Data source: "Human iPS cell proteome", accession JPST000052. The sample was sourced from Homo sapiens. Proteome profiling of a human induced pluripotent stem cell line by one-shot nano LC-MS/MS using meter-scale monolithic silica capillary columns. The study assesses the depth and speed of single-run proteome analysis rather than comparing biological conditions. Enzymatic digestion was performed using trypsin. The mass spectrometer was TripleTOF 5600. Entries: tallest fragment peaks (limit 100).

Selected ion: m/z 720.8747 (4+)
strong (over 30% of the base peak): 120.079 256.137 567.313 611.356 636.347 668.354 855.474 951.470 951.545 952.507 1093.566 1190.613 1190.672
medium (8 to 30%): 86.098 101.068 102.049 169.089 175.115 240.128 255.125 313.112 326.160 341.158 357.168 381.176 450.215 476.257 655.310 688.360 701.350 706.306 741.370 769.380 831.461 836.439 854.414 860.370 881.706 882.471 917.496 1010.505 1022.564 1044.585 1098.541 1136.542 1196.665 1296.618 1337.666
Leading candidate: DGALSPVELQSLFSVFPAAPWGPELPR
Estimated confidence: 90%
Modified residues: none
Theoretical neutral mass: 2879.4858 Da
Mass error: -5.6 ppm
Explained intensity: 54%
Bonds covered: 13 of 26
Source protein: Mitochondrial Rho GTPase 2 (RHOT2, Q8IXI1)
Residues: 321-347
Measured neutral mass: 2879.470 Da
Annotated peaks: 86.10: imm L/I; 101.07: imm Q; 120.08: imm F; 175.12: y(1); 240.13: internal PAA; 326.16: y(6)-NH3++; 341.16: internal PWG; 357.17: b(4); 476.26: y(8)++; 567.31: internal PVELQ; 611.36: y(5); 668.35: y(6); 741.37: a(8); 769.38: b(8); 836.44: y(7)-H2O; 854.41: y(7); 882.47: b(9); 951.47: y(8); 1010.51: b(10); 1022.56: y(9); 1093.57: y(10); 1190.61: y(11); 1337.67: y(12)